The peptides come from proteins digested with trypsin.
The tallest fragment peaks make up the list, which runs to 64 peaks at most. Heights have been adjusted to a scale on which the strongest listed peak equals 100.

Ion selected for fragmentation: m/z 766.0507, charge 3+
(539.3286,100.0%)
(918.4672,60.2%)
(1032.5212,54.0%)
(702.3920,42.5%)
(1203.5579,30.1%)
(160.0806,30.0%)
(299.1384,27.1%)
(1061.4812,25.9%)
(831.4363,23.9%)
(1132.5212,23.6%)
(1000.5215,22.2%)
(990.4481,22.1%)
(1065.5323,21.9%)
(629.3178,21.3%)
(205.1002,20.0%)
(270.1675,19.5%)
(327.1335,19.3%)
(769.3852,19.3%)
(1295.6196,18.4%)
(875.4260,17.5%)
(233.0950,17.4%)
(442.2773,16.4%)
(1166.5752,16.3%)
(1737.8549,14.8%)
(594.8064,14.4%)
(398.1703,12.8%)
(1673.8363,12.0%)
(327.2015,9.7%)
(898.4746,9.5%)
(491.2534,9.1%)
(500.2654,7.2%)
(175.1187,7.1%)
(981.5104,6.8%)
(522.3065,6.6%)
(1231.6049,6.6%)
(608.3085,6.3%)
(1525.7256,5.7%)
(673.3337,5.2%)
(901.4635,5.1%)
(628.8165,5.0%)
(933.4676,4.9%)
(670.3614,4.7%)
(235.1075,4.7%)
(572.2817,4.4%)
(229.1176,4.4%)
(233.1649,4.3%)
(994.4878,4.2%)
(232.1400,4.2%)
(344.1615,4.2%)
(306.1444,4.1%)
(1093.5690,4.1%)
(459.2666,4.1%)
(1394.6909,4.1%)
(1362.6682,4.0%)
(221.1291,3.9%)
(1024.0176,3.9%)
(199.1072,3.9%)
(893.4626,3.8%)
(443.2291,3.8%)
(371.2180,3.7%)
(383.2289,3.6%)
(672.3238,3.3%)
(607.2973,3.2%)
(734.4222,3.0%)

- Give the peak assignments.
  m/z 175.1187: y1
m/z 232.1400: y2
m/z 442.2773: y4
m/z 539.3286: y5
m/z 270.1675: y5++
m/z 702.3920: y6
m/z 831.4363: y7
m/z 918.4672: y8
m/z 1065.5323: y9
m/z 1166.5752: y10
m/z 1295.6196: y11
m/z 1394.6909: y12
m/z 1737.8549: y15
m/z 933.4676: y16++
m/z 1032.5212: y18++
m/z 233.0950: b2
m/z 1231.6049: b11
m/z 522.3065: y5-NH3
m/z 1000.5215: y18-CH4SO++
m/z 607.2973: b11-H2O++
m/z 205.1002: a2
m/z 199.1072: int(TP)
m/z 229.1176: int(VE)
m/z 235.1075: int(FS)
m/z 327.2015: int(PTK)
m/z 344.1615: int(PM(+15.99)V)
m/z 443.2291: int(PM(+15.99)VV)
m/z 670.3614: int(PTKPM(+15.99)V)

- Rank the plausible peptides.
  MTPTKPM(+15.99)VVETFSEYPPLGR
Match confidence: 0.99

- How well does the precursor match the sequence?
  Since the calculated m/z is 766.0499, the error works out to +1.0 ppm.

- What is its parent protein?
  Elongation factor 1-alpha 1 (A1, P0DH99), residues 392 to 411; number of other genes with the same peptide: 5.